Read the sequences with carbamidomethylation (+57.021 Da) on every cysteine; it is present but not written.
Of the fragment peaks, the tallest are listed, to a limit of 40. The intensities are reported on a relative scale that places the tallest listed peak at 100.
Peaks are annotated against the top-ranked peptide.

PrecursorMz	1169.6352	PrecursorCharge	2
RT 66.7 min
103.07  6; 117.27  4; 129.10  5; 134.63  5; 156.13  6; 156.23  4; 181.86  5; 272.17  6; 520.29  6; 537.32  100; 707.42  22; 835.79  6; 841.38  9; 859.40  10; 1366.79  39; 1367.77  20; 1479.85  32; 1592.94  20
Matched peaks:
  272.17 y2
  520.29 y5-NH3
  537.32 y5
  707.42 y7
  841.38 b8-H2O
  859.40 b8
  1366.79 y13
  1479.85 y14
  1592.94 y15
Likeliest peptide: EMAGDNKLLGQFTLIGIPPAPR 90%
Modifications: none; Monoisotopic mass: 2337.2515 Da; Precursor mass error: +1.9 ppm; Cleavages seen: 6 of 21; Protein match: Stress-70 protein, mitochondrial (HSPA9, P38646); Location: 492-513; Measured neutral mass: 2337.256 Da; Stretches of unproven order: E1-K7, G10-I15, G16-I17, P18-A20, P21-R22

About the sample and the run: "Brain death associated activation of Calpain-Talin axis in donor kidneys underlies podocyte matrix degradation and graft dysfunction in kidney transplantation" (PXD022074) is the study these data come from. Sample: Homo sapiens. Sample conditions: run type: fraction series; material: kidney cortex biopsy, pooled; fraction: gel slice 10. Digestion was done with trypsin. Analysis was carried out on Q Exactive HF.